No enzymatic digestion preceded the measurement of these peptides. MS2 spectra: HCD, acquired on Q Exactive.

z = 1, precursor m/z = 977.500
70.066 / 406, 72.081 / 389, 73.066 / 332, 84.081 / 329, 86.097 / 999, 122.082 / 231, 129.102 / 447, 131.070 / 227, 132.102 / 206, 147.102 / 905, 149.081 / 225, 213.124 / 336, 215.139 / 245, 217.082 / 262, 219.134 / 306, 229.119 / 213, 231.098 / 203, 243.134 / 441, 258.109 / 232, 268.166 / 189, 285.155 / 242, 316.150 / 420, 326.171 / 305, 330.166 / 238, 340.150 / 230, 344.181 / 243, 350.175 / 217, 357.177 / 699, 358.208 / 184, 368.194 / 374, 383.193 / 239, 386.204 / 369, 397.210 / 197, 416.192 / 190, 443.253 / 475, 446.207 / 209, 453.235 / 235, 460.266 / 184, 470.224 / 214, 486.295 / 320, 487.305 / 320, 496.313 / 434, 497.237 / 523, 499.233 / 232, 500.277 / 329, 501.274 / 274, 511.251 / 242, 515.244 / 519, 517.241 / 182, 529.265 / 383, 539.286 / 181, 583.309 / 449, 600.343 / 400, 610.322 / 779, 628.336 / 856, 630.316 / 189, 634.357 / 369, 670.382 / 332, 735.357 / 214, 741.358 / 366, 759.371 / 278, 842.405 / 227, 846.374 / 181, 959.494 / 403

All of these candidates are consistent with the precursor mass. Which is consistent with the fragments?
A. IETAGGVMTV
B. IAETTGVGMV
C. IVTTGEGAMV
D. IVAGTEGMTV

Answer: A (IETAGGVMTV).

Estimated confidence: 99%
Peak identities:
72.081 imm(V)
86.097 imm(L/I)
215.139 a2
219.134 y2
243.134 b2
285.155 internal-AGGV
344.181 b3
350.175 y3
511.251 b6-H2O
529.265 b6
610.322 b7-H2O
628.336 b7
741.358 b8-H2O
759.371 b8
842.405 b9-H2O
959.494 precursor-H2O